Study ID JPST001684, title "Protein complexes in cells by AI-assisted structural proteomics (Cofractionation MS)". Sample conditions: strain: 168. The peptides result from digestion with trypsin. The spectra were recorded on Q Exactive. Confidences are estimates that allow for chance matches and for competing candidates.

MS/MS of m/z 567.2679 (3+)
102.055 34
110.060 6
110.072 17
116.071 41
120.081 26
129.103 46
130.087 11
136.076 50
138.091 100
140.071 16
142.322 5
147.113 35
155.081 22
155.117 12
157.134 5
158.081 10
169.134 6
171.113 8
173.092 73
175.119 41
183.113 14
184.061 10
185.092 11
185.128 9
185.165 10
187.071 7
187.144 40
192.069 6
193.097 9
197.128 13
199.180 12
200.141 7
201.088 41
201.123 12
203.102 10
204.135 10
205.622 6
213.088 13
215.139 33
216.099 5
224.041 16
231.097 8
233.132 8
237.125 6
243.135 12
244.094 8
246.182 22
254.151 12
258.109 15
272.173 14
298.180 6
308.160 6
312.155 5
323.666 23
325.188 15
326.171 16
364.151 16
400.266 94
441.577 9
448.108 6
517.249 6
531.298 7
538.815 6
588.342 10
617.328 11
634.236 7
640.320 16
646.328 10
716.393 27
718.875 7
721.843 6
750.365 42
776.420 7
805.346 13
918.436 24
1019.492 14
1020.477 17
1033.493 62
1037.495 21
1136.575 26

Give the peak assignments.
102.055 -> Imm-E, 136.076 -> Imm-Y, 173.092 -> a2, 175.119 -> y1, 201.088 -> b2, 258.109 -> b3, 323.666 -> y5++, 364.151 -> internal-GYE(+14.02), 531.298 -> y4, 640.320 -> y10++, 646.328 -> y5, 721.843 -> y11++, 750.365 -> y12++, 1019.492 -> y8-H2O, 1020.477 -> y8-NH3, 1037.495 -> y8, 1136.575 -> y9

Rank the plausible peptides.
AEGYE(+14.02)VLYDDRAER
Match confidence: 90%